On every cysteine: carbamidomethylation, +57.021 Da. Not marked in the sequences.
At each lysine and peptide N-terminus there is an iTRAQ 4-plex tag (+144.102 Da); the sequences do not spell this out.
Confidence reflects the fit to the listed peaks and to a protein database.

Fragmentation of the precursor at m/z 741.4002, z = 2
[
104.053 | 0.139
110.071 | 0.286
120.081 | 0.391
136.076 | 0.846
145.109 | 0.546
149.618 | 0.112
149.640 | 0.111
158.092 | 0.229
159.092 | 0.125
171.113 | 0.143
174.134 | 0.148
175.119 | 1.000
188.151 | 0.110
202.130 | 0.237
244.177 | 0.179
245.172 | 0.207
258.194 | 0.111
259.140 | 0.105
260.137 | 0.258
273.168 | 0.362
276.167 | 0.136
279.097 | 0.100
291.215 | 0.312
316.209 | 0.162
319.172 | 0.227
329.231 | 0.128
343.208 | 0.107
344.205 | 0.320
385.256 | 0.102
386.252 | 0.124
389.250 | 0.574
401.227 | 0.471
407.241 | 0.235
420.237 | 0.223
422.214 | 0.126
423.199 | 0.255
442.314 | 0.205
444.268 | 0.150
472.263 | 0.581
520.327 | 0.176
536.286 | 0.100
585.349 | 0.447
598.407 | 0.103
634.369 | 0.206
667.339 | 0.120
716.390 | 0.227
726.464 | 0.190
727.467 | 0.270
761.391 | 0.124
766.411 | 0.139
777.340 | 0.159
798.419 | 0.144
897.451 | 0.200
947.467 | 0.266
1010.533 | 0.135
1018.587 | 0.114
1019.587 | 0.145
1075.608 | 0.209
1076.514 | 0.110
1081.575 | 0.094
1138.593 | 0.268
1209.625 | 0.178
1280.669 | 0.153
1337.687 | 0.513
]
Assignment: GAAGALMVYDITR [99%]
Monoisotopic mass: 1480.7830 Da
Mass error: +1.9 ppm
Explained intensity: 55%
Cleavages seen: 11 of 12
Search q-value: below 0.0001
From protein: Ras-related protein Rab-14 (Rab14, Q91V41)
Location: 83-95
Species: Mus musculus
Precursor neutral mass: 1480.786 Da
What each peak is: 175.119: y1 | 136.076: immonium Y | 472.263: b5 | 389.250: y3 | 145.109: tag ion | 401.227: b4 | 585.349: b6 | 273.168: b2 | 344.205: b3 | 1138.593: y10 | 202.130: b1 | 158.092: y1-NH3 | 716.390: b7 | 245.172: a2 | 897.451: y7 | 1209.625: y11 | 316.209: a3 | 1280.669: y12 | 444.268: a5 | 174.134: a1 | 766.411: y6 | 104.053: immonium M | 276.167: y2 | 1010.533: y8 | 667.339: y5 | 259.140: y2-NH3 | 279.097: YD internal | 1081.575: y9

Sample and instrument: Species sampled: Mus musculus. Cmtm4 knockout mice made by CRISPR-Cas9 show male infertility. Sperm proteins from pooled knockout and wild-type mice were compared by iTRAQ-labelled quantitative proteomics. Conditions of this sample: material: sperm; itraq mix: Cmtm4 knockout and wild type. The proteins had been digested by trypsin. Instrument used: Q Exactive.